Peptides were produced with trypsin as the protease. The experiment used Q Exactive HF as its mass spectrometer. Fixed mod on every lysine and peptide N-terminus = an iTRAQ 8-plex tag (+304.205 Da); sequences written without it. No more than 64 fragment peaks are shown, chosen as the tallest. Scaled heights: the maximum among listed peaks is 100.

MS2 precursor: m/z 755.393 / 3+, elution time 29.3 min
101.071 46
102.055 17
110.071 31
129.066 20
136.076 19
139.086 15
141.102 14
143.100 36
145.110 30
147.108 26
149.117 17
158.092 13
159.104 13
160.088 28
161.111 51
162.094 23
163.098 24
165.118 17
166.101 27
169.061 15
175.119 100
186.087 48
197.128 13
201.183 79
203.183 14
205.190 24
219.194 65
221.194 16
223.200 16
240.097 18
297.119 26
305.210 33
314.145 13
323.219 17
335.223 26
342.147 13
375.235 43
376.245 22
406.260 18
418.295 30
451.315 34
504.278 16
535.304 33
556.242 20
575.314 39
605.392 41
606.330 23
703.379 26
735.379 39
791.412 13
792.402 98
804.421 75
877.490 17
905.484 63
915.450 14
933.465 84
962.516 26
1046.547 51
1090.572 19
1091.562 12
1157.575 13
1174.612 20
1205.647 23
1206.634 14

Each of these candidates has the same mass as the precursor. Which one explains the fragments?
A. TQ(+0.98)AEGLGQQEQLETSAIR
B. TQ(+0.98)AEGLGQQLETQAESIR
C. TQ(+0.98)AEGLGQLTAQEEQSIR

(B)
Matched b and y ions per candidate: 11 for A, 16 for B and 11 for C.

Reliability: near certain, 99%
Ions assigned: imm(Q) (101.071); imm(E) (102.055); y1-17 (158.092); y1 (175.119); internal-GQ (186.087); tag ion (305.210); internal-GQQ (314.145); y3 (375.235); b1 (406.260); y4 (504.278); b2 (535.304); y5 (575.314); y6 (703.379); b4 (735.379); b5 (792.402); y7 (804.421); a6 (877.490); b6 (905.484); y8-18 (915.450); y8 (933.465); b7 (962.516); y9 (1046.547); b8 (1090.572); y10-17 (1157.575); y10 (1174.612)